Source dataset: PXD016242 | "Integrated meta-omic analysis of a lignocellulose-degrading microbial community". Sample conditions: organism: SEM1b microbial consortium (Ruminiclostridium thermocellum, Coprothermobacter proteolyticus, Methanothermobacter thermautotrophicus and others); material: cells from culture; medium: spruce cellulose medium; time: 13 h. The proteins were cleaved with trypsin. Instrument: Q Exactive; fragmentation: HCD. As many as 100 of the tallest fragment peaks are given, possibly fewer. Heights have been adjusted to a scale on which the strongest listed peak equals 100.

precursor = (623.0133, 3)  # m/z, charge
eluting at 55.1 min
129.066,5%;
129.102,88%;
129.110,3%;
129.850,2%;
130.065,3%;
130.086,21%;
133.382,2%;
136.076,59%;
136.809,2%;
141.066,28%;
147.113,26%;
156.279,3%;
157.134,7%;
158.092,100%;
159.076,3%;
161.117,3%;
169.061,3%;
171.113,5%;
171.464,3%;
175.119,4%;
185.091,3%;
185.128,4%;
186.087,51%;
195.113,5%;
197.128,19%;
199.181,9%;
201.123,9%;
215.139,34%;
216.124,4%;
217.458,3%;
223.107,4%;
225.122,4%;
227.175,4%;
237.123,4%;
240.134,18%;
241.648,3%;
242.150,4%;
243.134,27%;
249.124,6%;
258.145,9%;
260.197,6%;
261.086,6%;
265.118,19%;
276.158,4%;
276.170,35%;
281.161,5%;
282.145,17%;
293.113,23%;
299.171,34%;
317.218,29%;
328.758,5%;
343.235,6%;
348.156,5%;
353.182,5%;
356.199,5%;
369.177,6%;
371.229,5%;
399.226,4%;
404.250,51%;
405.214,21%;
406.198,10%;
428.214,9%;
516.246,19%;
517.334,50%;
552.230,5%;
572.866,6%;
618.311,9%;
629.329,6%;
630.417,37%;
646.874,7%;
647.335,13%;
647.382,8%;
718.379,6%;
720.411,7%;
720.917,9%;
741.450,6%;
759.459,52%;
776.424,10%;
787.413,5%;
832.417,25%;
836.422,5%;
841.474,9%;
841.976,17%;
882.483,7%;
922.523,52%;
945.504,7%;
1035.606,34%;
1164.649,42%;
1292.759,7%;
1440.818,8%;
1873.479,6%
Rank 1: NALEFKEIYEILSGIK
Est. probability: 0.99
Also possible: none in contention
Precursor error: +2.2 ppm | Backbone bonds with an ion: 14 of 15 | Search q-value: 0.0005 | Neutral mass: 1866.018 Da
Ion assignments:
158.092,a2
129.102,y1-H2O
136.076,Y immonium
759.459,y7
922.523,y8
404.250,y4
186.087,b2
517.334,y5
1164.649,y10
630.417,y6
276.170,internal-FK
215.139,internal-LE-CO
299.171,b3
1035.606,y9
317.218,y3
243.134,internal-LE
147.113,y1
832.417,b7
293.113,internal-YE
405.214,internal-EFK
130.086,y1-NH3
265.118,internal-YE-CO
240.134,internal-KE-H2O
841.976,y14²⁺ iso1
282.145,b3-NH3
406.198,internal-EIY
776.424,y13-NH3²⁺
201.123,internal-LS
258.145,internal-KE
841.474,y14²⁺
720.917,y12²⁺ iso1
428.214,b4
199.181,internal-IL-CO
945.504,b8
157.134,internal-AL-CO
720.411,y12²⁺
646.874,y11²⁺
260.197,y2
741.450,y7-H2O
371.229,y7-H2O²⁺
171.113,internal-GI
281.161,b3-H2O
227.175,internal-IL
185.128,internal-AL
225.122,internal-LE-H2O
169.061,b2-NH3